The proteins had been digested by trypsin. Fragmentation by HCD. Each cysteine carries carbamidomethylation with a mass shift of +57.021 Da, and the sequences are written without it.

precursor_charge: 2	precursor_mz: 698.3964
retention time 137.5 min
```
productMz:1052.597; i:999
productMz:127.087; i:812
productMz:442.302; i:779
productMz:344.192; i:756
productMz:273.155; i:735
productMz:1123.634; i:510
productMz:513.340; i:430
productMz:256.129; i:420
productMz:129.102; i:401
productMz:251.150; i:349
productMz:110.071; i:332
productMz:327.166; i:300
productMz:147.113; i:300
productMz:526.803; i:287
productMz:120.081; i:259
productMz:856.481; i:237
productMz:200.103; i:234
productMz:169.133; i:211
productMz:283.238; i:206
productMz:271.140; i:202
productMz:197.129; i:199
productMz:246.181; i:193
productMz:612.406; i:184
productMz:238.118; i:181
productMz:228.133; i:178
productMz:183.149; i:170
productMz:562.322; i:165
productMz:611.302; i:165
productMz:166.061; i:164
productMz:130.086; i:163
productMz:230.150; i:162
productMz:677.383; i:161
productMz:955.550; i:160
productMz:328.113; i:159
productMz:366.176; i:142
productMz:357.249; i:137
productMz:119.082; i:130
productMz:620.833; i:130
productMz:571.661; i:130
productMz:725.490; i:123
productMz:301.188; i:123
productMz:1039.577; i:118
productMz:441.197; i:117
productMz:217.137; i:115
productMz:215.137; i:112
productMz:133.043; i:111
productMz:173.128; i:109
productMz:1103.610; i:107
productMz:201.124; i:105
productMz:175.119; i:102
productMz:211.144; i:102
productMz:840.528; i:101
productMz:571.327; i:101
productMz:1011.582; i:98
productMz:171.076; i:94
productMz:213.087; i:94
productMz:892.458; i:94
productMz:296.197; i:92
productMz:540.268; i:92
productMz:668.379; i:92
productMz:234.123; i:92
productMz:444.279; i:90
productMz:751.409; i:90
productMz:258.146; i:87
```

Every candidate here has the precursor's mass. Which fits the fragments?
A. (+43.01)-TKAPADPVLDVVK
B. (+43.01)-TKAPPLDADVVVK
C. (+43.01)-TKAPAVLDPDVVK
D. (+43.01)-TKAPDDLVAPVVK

It is D, (+43.01)-TKAPDDLVAPVVK. The b and y ions that match come to 9 for A, 9 for B, 9 for C and 13 for D.

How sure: secure, 98%
What each peak is:
147.113  y1
246.181  y2
442.302  y4
513.340  y5
612.406  y6
725.490  y7
955.550  y9
1052.597  y10
526.803  y10^2
1123.634  y11
562.322  y11^2
273.155  b2
344.192  b3
129.102  y1-H2O
130.086  y1-NH3
256.129  b2-NH3
327.166  b3-NH3
169.133  int PV-CO
197.129  int PV
213.087  int PD
296.197  int PVV
328.113  int PDD
441.197  int PDDL
540.268  int PDDLV
611.302  int PDDLVA